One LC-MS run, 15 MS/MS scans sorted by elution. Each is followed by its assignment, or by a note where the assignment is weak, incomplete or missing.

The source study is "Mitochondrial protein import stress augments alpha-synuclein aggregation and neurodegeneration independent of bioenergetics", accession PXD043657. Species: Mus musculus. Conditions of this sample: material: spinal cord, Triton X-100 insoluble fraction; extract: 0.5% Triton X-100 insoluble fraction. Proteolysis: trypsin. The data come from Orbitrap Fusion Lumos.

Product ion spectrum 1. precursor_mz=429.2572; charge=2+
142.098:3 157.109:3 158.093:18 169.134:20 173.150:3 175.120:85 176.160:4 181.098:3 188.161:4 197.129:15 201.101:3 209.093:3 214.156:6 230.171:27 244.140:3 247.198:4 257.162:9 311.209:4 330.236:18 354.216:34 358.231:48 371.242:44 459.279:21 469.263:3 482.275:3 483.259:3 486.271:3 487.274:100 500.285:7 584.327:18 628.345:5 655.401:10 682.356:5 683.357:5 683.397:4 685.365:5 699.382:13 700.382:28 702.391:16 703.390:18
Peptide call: none found

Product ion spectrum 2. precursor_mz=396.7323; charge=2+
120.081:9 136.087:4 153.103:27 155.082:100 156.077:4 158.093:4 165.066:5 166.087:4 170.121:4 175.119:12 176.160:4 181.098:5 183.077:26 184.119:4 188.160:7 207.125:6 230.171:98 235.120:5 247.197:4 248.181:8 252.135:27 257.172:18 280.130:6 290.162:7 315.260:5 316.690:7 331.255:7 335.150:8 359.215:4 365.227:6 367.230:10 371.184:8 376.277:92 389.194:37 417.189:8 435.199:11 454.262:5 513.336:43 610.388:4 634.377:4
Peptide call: unassigned

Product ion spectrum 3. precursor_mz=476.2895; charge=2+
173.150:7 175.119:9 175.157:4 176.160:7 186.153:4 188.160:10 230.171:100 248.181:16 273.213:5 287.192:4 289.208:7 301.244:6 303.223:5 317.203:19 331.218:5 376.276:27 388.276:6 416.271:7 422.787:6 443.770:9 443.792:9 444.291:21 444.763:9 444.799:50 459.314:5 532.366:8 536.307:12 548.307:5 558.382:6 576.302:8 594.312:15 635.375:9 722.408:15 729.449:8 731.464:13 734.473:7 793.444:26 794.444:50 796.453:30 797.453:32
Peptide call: none found

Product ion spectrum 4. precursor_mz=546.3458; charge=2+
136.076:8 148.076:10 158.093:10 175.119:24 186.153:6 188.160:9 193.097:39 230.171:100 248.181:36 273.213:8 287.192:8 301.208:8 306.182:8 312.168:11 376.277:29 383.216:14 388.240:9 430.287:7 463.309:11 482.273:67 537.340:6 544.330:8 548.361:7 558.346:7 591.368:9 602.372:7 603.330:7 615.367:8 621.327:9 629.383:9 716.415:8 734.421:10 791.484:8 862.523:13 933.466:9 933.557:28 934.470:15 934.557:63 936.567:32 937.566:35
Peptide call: [TMT6plex]-ASGVATK[TMT6plex] [75%]
Ions assigned:
136.076 8 unknown
148.076 10 unknown
158.093 10 unknown
175.119 24 unknown
186.153 6 unknown
188.160 9 unknown
193.097 39 unknown
230.171 100 tag ion
248.181 36 unknown
273.213 8 a(1)
287.192 8 unknown
301.208 8 b(1)
306.182 8 unknown
312.168 11 unknown
376.277 29 y(1)
383.216 14 unknown
388.240 9 b(2)
430.287 7 unknown
463.309 11 unknown
482.273 67 unknown
537.340 6 precursor-H2O++
544.330 8 b(4)
548.361 7 y(3)
558.346 7 unknown
591.368 9 unknown
602.372 7 unknown
603.330 7 unknown
615.367 8 b(5)
621.327 9 unknown
629.383 9 unknown
716.415 8 b(6)
734.421 10 unknown
791.484 8 y(6)
862.523 13 unknown
933.466 9 unknown
933.557 28 unknown
934.470 15 unknown
934.557 63 unknown
936.567 32 unknown
937.566 35 unknown

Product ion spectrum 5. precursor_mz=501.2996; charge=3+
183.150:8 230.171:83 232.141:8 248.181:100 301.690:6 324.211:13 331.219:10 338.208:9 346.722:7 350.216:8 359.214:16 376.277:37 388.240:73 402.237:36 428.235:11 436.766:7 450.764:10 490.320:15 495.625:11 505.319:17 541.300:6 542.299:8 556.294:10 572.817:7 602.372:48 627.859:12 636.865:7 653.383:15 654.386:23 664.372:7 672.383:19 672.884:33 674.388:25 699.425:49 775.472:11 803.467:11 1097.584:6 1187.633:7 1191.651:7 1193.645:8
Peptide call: not identified

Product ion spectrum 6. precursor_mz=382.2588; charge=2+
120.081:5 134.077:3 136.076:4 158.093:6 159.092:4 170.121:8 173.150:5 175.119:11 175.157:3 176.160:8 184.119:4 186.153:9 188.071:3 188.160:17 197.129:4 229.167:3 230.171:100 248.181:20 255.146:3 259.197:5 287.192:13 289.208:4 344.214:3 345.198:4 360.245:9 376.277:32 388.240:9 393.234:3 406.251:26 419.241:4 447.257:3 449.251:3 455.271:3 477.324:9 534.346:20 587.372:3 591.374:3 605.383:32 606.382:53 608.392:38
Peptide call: no confident match

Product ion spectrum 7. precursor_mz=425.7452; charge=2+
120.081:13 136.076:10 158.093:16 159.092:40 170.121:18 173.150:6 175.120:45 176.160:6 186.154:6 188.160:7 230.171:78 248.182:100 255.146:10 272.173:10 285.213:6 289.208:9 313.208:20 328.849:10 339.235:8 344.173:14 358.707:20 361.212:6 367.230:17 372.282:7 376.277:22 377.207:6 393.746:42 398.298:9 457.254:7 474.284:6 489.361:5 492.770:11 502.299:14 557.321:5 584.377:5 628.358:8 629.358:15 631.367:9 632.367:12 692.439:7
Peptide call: no confident match

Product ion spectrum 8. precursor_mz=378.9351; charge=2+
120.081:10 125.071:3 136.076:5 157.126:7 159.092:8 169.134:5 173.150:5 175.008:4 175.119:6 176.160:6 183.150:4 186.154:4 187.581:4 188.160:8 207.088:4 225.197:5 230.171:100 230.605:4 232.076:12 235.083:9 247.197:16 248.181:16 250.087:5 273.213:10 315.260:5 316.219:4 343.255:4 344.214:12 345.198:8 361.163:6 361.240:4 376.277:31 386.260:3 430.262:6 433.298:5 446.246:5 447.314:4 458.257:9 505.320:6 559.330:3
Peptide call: unidentified

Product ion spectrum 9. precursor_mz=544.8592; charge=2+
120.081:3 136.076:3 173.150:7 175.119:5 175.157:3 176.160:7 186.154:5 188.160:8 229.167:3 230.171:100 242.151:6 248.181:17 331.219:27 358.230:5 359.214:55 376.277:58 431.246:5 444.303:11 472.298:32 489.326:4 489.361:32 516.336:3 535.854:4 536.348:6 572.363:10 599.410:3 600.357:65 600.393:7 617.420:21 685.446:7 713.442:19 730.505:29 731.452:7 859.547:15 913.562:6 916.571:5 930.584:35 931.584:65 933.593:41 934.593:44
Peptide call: unidentified

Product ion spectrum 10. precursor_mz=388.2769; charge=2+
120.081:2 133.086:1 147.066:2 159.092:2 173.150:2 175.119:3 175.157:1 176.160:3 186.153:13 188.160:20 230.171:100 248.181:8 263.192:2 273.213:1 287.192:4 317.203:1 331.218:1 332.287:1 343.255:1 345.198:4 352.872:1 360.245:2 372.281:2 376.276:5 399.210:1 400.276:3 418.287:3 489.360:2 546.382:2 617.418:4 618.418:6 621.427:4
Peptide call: none found

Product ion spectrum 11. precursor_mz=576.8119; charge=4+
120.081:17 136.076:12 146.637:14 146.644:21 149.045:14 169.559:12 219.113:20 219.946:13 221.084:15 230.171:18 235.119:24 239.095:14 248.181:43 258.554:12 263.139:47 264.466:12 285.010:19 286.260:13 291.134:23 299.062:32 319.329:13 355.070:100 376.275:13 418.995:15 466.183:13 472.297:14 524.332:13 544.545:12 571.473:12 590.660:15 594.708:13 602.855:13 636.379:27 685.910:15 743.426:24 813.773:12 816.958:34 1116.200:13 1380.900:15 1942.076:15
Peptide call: unknown

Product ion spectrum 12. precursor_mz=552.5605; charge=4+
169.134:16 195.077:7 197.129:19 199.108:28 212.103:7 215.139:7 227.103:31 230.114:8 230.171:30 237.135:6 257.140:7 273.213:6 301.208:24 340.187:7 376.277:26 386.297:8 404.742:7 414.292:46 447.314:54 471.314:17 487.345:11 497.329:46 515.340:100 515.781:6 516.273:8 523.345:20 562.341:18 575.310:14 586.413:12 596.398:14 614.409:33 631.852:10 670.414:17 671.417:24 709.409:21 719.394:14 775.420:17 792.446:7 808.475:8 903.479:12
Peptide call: not identified

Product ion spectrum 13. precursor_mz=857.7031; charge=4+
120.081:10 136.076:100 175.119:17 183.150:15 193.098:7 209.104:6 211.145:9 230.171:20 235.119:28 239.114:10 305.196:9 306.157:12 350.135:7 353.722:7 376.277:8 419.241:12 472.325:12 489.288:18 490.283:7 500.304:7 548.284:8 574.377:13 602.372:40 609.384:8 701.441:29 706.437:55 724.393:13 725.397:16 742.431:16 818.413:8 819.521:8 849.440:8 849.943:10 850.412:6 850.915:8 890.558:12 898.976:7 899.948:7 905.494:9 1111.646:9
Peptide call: no peptide assigned
Some peaks fit a peptide that may have been co-isolated: [TMT6plex]-TTGIVM[Oxidation]DSGDGVTHTVPIYEGYALPHAILR/4 at m/z 857.95, with y(1) = 175.119; y(4) = 472.325; b(3) = 489.288; b(4) = 602.372; y(5) = 609.384; b(5) = 701.441; y(6) = 706.437; y(7) = 819.521; y(8) = 890.558

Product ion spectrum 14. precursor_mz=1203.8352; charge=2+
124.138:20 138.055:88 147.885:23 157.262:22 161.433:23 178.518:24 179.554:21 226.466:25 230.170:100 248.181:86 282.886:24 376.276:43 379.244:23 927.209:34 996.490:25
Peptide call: none found

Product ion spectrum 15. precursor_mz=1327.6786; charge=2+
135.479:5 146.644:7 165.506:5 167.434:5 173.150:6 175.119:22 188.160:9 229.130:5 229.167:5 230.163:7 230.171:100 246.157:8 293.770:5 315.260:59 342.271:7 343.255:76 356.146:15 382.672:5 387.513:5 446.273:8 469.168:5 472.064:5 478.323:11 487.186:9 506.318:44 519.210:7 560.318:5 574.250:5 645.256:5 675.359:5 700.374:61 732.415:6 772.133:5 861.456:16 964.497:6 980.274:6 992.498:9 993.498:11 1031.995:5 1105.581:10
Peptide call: [TMT6plex]-IYPEEMIQTGISAIDGM[Oxidation]NSIAR [80%]; [TMT6plex]-IYPEEM[Oxidation]IQTGISAIDGMNSIAR [10%]
Ions assigned (top candidate):
135.479 5 unknown
146.644 7 unknown
165.506 5 unknown
167.434 5 unknown
173.150 6 unknown
175.119 22 y(1)
188.160 9 unknown
229.130 5 y(2)-NH3
229.167 5 unknown
230.163 7 unknown
230.171 100 tag ion
246.157 8 y(2)
293.770 5 unknown
315.260 59 a(1)
342.271 7 unknown
343.255 76 b(1)
356.146 15 PEE internal
382.672 5 unknown
387.513 5 unknown
446.273 8 y(4)
469.168 5 unknown
472.064 5 unknown
478.323 11 a(2)
487.186 9 PEEM internal
506.318 44 b(2)
519.210 7 YPEE internal
560.318 5 y(5)
574.250 5 unknown
645.256 5 unknown
675.359 5 unknown
700.374 61 y(7)-CH4SO
732.415 6 b(4)
772.133 5 unknown
861.456 16 b(5)
964.497 6 a(6)
980.274 6 unknown
992.498 9 b(6)
993.498 11 b(6) isotope
1031.995 5 unknown
1105.581 10 b(7)